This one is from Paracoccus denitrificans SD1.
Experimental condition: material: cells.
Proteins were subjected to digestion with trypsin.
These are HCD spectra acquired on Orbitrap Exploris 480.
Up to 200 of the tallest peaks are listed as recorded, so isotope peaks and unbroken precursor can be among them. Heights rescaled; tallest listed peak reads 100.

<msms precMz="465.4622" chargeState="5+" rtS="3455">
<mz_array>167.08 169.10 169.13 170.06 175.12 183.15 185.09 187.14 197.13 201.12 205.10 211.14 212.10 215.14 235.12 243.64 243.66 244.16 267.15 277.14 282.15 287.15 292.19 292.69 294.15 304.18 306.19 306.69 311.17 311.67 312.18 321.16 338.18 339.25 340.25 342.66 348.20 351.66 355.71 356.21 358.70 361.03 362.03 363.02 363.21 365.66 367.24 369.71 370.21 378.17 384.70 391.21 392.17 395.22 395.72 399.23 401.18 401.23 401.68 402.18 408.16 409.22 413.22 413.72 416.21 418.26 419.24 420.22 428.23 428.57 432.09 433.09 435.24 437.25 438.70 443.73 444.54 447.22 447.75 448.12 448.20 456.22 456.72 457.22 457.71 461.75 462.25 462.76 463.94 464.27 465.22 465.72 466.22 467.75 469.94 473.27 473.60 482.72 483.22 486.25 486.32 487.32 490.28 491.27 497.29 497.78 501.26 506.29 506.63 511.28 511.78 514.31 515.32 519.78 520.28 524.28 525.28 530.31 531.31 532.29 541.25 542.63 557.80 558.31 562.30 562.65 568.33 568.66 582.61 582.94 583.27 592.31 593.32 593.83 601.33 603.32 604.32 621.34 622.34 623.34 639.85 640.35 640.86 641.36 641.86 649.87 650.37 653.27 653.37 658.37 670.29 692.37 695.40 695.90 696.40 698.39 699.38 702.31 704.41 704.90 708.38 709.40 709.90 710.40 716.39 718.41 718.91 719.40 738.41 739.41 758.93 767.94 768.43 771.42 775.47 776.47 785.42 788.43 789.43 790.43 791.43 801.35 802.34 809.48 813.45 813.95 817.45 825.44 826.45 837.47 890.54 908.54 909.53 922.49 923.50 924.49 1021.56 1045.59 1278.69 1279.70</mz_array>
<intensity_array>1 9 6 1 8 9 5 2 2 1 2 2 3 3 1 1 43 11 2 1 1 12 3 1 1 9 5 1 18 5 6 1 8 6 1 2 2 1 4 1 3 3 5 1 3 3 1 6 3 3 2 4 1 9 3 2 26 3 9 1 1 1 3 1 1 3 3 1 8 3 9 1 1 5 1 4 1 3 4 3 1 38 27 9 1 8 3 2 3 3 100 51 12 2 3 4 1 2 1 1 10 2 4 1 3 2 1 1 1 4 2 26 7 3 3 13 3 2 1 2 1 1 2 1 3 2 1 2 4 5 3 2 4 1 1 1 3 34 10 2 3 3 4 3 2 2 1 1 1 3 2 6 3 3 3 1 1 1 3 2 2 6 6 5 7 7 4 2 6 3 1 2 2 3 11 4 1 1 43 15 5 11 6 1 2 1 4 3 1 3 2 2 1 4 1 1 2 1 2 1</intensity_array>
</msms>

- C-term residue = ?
  Residue: arginine (R).

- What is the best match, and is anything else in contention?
  FRPIPSPIHPVGHVPAPSVYR (prob. 99%)

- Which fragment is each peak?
  175.12: y(1)
338.18: y(2)
437.25: y(3)
524.28: y(4)
621.34: y(5)
311.17: y(5)²⁺
692.37: y(6)
789.43: y(7)
395.22: y(7)²⁺
1278.69: y(12)
639.85: y(12)²⁺
708.38: y(13)²⁺
813.45: y(15)²⁺
542.63: y(15)³⁺
304.18: b(2)
401.23: b(3)
514.31: b(4)
306.19: b(5)²⁺
908.54: b(8)
1045.59: b(9)
649.87: b(12)²⁺
718.41: b(13)²⁺
767.94: b(14)²⁺
568.33: b(16)³⁺
321.16: y(2)-NH3
419.24: y(3)-H2O
603.32: y(5)-H2O
771.42: y(7)-H2O
699.38: y(13)-H2O²⁺
287.15: b(2)-NH3
497.29: b(4)-NH3
640.86: b(12)-H2O²⁺
709.40: b(13)-H2O²⁺
758.93: b(14)-H2O²⁺
486.32: a(4)
167.08: int PS-H2O
169.10: int PA
169.13: int PV-CO
183.15: int PI-CO
185.09: int PS
197.13: int PV
211.14: int PI
235.12: int HP
294.15: int VGH
348.20: int PIH
391.21: int HPVG
435.24: int SPIH
490.28: int PVGHV
532.29: int PSPIH
306.69: b(5)²⁺ isotope
311.67: y(5)²⁺ isotope
395.72: y(7)²⁺ isotope
487.32: a(4) isotope
515.32: b(4) isotope
525.28: y(4) isotope
622.34: y(5) isotope
623.34: y(5) 2nd isotope
640.35: y(12)²⁺ isotope
650.37: b(12)²⁺ isotope
709.90: b(13)-H2O²⁺ isotope
710.40: b(13)-H2O²⁺ 2nd isotope
718.91: b(13)²⁺ isotope
790.43: y(7) isotope
791.43: y(7) 2nd isotope
813.95: y(15)²⁺ isotope
1279.70: y(12) isotope

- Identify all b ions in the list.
  b2, b3, b4, b5, b8, b9, b12, b13, b14 and b16.

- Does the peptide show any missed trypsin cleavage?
  No missed sites.

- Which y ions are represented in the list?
  y1, y2, y3, y4, y5, y6, y7, y12, y13 and y15.